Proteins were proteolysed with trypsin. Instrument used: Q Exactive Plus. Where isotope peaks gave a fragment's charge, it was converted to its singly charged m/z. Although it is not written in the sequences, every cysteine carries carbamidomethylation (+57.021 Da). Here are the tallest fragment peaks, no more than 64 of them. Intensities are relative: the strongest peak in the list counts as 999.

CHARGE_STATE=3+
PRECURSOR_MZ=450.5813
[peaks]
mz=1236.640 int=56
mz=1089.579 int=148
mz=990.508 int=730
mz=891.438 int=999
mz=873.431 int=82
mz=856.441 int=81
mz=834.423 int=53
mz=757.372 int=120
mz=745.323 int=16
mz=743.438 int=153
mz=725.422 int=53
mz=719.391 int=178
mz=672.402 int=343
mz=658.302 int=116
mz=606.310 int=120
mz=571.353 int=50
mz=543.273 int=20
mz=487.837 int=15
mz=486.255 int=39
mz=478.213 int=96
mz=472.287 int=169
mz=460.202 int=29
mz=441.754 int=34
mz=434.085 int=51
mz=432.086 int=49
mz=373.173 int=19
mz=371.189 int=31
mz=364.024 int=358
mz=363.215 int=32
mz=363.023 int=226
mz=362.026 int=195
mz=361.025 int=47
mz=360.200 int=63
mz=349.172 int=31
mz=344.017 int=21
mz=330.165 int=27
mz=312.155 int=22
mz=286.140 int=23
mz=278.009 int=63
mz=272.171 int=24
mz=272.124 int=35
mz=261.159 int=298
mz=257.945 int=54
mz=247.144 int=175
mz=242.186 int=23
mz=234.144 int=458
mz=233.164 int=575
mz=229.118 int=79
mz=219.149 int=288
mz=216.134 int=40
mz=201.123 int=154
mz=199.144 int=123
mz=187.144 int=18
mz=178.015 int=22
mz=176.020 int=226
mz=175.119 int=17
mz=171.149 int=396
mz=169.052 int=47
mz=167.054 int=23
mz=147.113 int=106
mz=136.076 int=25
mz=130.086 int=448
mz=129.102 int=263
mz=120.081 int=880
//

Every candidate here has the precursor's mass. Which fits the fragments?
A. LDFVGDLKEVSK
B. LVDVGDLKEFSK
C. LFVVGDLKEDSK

Answer: C
b and y ions that find a matching peak: 4 for A, 3 for B and 13 for C.

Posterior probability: 99%
Fragment ions: y8+ at 891.438, F immonium at 120.081, y9+ at 990.508, a2+ at 233.164, y2+ at 234.144, y1-NH3+ at 130.086, int VV-CO at 171.149, b2+ at 261.159, int FV-CO at 219.149, y1-H2O+ at 129.102, y6+ at 719.391, int FV at 247.144, int DL-CO at 201.123, y10+ at 1089.579, int VV at 199.144, y5+ at 606.310, y1+ at 147.113, y4+ at 478.213, y8-H2O+ at 873.431, int DL at 229.118, y6++ at 360.200, y11+ at 1236.640, y7+ at 834.423, y2-H2O+ at 216.134, int DLKE at 486.255, int VGD at 272.124, int VVGD at 371.189, y3+ at 349.172, y4-H2O+ at 460.202, int LK at 242.186, int GDL at 286.140, int KED at 373.173